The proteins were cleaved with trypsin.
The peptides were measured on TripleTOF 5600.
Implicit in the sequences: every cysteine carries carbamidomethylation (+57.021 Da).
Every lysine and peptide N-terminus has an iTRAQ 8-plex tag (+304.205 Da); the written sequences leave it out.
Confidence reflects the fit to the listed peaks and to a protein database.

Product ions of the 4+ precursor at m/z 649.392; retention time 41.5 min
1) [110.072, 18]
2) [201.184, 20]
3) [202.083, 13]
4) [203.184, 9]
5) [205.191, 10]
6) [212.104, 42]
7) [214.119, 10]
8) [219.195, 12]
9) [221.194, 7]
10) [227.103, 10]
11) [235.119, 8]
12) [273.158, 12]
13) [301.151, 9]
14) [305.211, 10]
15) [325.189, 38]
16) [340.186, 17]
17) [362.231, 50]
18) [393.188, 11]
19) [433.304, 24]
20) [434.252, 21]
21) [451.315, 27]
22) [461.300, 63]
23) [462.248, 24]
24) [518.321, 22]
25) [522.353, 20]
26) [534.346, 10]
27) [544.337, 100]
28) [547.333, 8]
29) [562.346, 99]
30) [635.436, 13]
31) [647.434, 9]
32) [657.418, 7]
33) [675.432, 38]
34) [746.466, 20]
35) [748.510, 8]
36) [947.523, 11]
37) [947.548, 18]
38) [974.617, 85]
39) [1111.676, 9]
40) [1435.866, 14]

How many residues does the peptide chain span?
20 residues long.

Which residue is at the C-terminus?
It is lysine (K).

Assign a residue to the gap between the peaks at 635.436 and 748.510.
With a residue mass of 113.084, leucine or isoleucine (L/I) matches the gap of 113.074.

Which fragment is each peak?
451.315 (y1 +K); 522.353 (y2 +A); 635.436 (y3 +L); 748.510 (y4 +L); 974.617 (y6 +PE); 1111.676 (y7 +H); 1435.866 (y10 +PNI); 362.231 (b1 +G); 461.300 (b2 +V); 562.346 (b3 +T); 675.432 (b4 +I); 746.466 (b5 +A); 947.548 (b8 +SGG); 547.333 (y7-H2O++); 544.337 (b3-H2O); 657.418 (b4-H2O); 433.304 (a2); 534.346 (a3); 647.434 (a4); 202.083 (internal SGG); 212.104 (internal PN); 214.119 (internal GGV); 227.103 (internal PE); 235.119 (internal HP); 301.151 (internal SGGV); 340.186 (internal PEL); 110.072 (Imm-H); 305.211 (cleaved tag)

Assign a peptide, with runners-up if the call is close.
  GVTIASGGVLPNIHPELLAK (99%)

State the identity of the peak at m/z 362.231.
What appears at m/z 362.231 is b1, namely the first residue (G), charge 1+.